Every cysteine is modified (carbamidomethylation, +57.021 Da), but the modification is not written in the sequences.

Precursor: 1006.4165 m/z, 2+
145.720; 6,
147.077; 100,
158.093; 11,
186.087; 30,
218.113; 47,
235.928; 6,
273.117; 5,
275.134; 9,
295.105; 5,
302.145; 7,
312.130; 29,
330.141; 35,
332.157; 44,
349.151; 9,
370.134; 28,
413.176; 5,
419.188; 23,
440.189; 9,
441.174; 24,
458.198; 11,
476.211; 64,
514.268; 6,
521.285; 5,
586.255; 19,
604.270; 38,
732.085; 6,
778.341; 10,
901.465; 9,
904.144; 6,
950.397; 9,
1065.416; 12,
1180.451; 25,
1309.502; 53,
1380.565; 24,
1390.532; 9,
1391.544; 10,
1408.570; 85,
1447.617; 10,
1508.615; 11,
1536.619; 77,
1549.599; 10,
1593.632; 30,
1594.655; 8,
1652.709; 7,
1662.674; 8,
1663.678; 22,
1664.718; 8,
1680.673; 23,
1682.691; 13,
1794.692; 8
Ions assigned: y1 +Q = 147.08, y2 +A = 218.11, y3 +G = 275.13, y4 +G = 332.16, y5 +S = 419.19, y6 +G = 476.21, y7 +Q = 604.27, y15 = 1447.62, y17 +DT = 1663.68, b2 +NA = 186.09, b3 +Y = 349.15, b7 = 778.34, b9 +GD = 950.40, b10 +D = 1065.42, b11 +D = 1180.45, b12 +E = 1309.50, b13 +V = 1408.57, b14 +Q = 1536.62, b15 +G = 1593.63, b16 +S = 1680.67, y6-H2O = 458.20, y7-H2O = 586.26, b13-NH3 = 1391.54, b16-H2O = 1662.67, a2 = 158.09, a13 = 1380.57, internal QGSG = 330.14
Best hit: NAYDTGRGDDDEVQGSGGAQ
Est. probability: 99%
PTMs: none; Calculated mass: 2010.8151 Da; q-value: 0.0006; Source protein: Chaperone protein DnaJ subfamily A (GL50803_009808, A8BQU9); Position in protein: 386-405; Protein's organism: Giardia intestinalis

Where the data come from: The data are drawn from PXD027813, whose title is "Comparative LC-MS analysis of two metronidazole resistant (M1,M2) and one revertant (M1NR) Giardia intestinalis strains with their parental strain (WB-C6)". Sample: Giardia lamblia ATCC 50803. Proteins were digested with trypsin. How were the spectra acquired? On Q Exactive Plus, using HCD.